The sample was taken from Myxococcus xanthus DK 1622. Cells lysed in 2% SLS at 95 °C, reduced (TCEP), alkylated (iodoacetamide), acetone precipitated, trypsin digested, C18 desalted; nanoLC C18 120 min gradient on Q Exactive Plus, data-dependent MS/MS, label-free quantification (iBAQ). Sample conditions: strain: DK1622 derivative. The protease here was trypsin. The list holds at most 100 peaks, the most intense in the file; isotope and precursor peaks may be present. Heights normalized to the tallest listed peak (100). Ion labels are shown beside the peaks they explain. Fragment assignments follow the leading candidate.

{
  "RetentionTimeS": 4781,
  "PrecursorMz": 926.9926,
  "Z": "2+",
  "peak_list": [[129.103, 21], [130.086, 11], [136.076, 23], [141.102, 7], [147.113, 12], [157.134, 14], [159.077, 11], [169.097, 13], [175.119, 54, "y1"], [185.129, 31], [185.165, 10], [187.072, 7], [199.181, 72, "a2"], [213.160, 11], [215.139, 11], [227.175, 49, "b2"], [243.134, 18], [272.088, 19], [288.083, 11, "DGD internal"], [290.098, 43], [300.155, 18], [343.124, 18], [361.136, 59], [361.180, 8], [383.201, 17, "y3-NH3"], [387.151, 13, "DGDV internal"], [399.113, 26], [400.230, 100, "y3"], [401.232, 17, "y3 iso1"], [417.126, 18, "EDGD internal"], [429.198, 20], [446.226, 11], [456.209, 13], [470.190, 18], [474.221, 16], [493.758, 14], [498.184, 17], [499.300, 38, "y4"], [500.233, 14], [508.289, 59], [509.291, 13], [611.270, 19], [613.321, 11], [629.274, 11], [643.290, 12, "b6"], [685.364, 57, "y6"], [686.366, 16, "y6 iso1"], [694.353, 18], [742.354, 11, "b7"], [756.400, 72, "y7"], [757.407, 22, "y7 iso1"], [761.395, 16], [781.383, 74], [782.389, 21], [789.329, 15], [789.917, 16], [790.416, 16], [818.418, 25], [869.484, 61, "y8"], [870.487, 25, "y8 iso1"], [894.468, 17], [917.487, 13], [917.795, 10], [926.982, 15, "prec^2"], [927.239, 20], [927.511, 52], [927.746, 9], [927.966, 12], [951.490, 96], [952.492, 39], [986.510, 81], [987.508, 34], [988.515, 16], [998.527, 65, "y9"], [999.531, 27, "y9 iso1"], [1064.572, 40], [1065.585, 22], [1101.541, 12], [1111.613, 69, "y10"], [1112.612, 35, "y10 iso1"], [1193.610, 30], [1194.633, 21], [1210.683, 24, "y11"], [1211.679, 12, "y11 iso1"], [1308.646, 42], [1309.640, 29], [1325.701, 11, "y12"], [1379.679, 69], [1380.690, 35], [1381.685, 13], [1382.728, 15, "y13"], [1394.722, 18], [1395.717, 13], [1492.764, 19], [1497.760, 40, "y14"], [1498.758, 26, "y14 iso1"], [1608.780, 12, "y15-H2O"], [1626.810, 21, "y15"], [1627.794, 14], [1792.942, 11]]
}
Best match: LLEDGDVLELAGEVPQR, high, 90%
Mods: none | Molecular formula: C80H133N21O29 | Calculated monoisotopic mass: 1851.9578 Da | Precursor mass error: +6.9 ppm | Explained intensity: 39% | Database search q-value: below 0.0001 | Protein: Metallo-beta-lactamase family protein (MXAN_5949, Q1CZT7) | Location: 161-177 | Organism: Myxococcus xanthus | Measured neutral mass: 1851.971 Da | Order not shown by the fragments: G12-E13, P15-Q16
Likely interfering peptide: SSDALADELGISADGLYR, 2+, precursor 926.95. Ions: b3 = 290.098 | b4 = 361.136 | b5 = 474.221 | y4 = 508.289 | y6 = 694.353 | y7 = 781.383 | b8 = 789.329 | y8 = 894.468 | y9 = 951.490 | y10 = 1064.572 | y11 = 1193.610 | y12 = 1308.646 | y13 = 1379.679 | y14 = 1492.764